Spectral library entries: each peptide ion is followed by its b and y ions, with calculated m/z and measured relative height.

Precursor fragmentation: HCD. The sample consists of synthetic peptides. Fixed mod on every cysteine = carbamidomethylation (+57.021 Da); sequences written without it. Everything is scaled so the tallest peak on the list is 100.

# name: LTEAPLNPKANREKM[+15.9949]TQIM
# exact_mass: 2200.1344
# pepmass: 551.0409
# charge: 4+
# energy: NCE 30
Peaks
150.058 [20] (y1)
215.139 [41] (b2)
263.142 [12] (y2)
344.182 [3] (b3)
415.219 [3] (b4)
488.255 [4] (y12^3)
512.271 [2] (b5)
526.269 [4] (y13^3)
563.964 [4] (y14^3)
570.638 [7] (b15^3)
575.317 [10] (b11^2)
596.315 [100] (y15^3)
604.321 [4] (b16^3)
619.305 [3] (y10^2)
619.994 [58] (y16^3)
625.356 [3] (b6)
647.007 [3] (b17^3)
663.008 [28] (y17^3)
683.352 [2] (y11^2)
696.691 [29] (y18^3)
731.879 [26] (y12^2)
788.900 [14] (y13^2)
845.442 [7] (y14^2)
855.454 [8] (b15^2)
893.969 [51] (y15^2)
929.487 [21] (y16^2)
970.007 [2] (b17^2)
994.009 [1] (y17^2)

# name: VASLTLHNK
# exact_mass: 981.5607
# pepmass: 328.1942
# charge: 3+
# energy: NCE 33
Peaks
131.081 [26] (y2^2)
147.113 [20] (y1)
171.113 [18] (b2)
199.611 [2] (y3^2)
258.145 [3] (b3)
261.156 [67] (y2)
306.677 [7] (y5^2)
363.219 [4] (y6^2)
398.215 [100] (y3)
511.299 [35] (y4)
612.346 [81] (y5)
725.430 [14] (y6)
812.462 [8] (y7)

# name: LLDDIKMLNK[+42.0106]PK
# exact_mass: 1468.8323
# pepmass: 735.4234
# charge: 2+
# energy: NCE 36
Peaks
147.113 [30] (y1)
227.175 [59] (b2)
244.166 [77] (y2)
342.202 [21] (b3)
414.271 [28] (y3)
450.770 [19] (y7^2)
457.229 [65] (b4)
507.312 [16] (y8^2)
528.314 [26] (y4)
564.826 [8] (y9^2)
570.313 [5] (b5)
622.339 [33] (y10^2)
641.398 [43] (y5)
678.881 [9] (y11^2)
772.439 [100] (y6)
829.449 [19] (b7)
900.534 [83] (y7)
942.533 [4] (b8)
1013.618 [24] (y8)
1056.576 [8] (b9)
1128.645 [7] (y9)
1243.672 [29] (y10)

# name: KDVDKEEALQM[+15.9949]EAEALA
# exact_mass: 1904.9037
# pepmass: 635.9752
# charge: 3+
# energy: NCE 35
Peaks
203.139 [100] (y2)
244.129 [23] (b2)
274.176 [5] (y3)
343.198 [23] (b3)
422.706 [5] (b7^2)
458.225 [39] (b4)
514.767 [14] (b9^2)
578.796 [44] (b10^2)
586.320 [19] (b5)
652.314 [40] (b11^2)
715.362 [12] (b6)
716.835 [82] (b12^2)
752.353 [70] (b13^2)
816.875 [63] (b14^2)
844.405 [19] (b7)
852.393 [30] (b15^2)
915.442 [18] (b8)
1028.526 [23] (b9)
1156.584 [12] (b10)

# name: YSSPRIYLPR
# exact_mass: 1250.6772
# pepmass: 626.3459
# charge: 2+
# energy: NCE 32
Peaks
175.119 [100] (y1)
251.103 [54] (b2)
272.172 [48] (y2)
338.135 [43] (b3)
385.256 [18] (y3)
435.187 [16] (b4)
457.782 [54] (y7^2)
501.298 [22] (y8^2)
544.814 [18] (y9^2)
548.319 [36] (y4)
591.289 [24] (b5)
661.403 [44] (y5)
704.373 [14] (b6)
817.504 [27] (y6)
867.436 [36] (b7)
914.557 [48] (y7)
1001.589 [26] (y8)
1077.573 [24] (b9)
1088.621 [40] (y9)

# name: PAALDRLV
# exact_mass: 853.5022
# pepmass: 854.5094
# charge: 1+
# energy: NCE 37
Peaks
169.097 [19] (b2)
240.134 [60] (b3)
353.218 [26] (b4)
387.271 [100] (y3)
468.245 [28] (b5)
624.346 [67] (b6)
737.430 [26] (b7)

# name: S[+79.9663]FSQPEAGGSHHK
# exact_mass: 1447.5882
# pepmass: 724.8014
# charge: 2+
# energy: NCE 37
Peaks
147.113 [4] (y1)
284.172 [15] (y2)
315.074 [13] (b2)
402.106 [5] (b3)
421.231 [7] (y3)
460.223 [11] (y9^2)
508.263 [3] (y4)
565.284 [4] (y5)
622.306 [15] (y6)
693.343 [20] (y7)
822.385 [9] (y8)
919.438 [100] (y9)
1047.497 [1] (y10)
1134.529 [3] (y11)

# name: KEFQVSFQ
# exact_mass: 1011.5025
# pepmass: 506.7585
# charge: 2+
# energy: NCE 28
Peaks
147.076 [100] (y1)
258.145 [4] (b2)
294.145 [35] (y2)
360.190 [5] (b6^2)
381.177 [10] (y3)
480.245 [5] (y4)
533.272 [12] (b4)
608.304 [2] (y5)
632.340 [26] (b5)
719.372 [24] (b6)
866.441 [28] (b7)

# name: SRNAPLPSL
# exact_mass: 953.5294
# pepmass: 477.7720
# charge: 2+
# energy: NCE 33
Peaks
132.102 [5] (y1)
215.114 [1] (b4^2)
219.134 [10] (y2)
244.140 [2] (b2)
263.640 [10] (b5^2)
316.187 [43] (y3)
320.182 [2] (b6^2)
358.183 [3] (b3)
368.709 [3] (b7^2)
429.220 [14] (b4)
526.273 [8] (b5)
639.357 [100] (b6)
823.442 [6] (b8)

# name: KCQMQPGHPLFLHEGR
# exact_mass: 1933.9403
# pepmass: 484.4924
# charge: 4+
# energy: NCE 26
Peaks
175.119 [1] (y1)
232.140 [13] (y2)
249.625 [19] (y4^2)
289.133 [5] (b2)
306.167 [2] (y5^2)
323.515 [5] (y8^3)
338.649 [8] (b5^2)
361.183 [27] (y3)
369.202 [11] (y9^3)
379.701 [8] (y6^2)
417.191 [14] (b3)
420.560 [30] (y11^3)
436.243 [7] (y7^2)
484.215 [10] (b8^2)
498.242 [30] (y4)
525.595 [2] (b13^3)
548.232 [25] (b4)
553.299 [18] (y9^2)
581.809 [10] (y10^2)
589.284 [7] (b10^2)
602.956 [15] (y15^3)
611.326 [14] (y5)
630.336 [100] (y11^2)
662.818 [18] (b11^2)
676.291 [15] (b5)
694.365 [1] (y12^2)
719.360 [16] (b12^2)
758.394 [26] (y6)
759.885 [8] (y13^2)
830.365 [16] (b7)
871.478 [7] (y7)
967.424 [3] (b8)
968.531 [35] (y8)

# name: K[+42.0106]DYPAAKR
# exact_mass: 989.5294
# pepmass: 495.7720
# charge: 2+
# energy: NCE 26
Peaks
175.119 [15] (y1)
271.674 [3] (y5^2)
286.140 [65] (b2)
303.214 [8] (y2)
353.206 [26] (y6^2)
374.251 [5] (y3)
410.719 [2] (y7^2)
445.288 [8] (y4)
449.203 [40] (b3)
542.341 [100] (y5)
617.293 [2] (b5)
688.330 [3] (b6)
705.404 [66] (y6)
820.431 [26] (y7)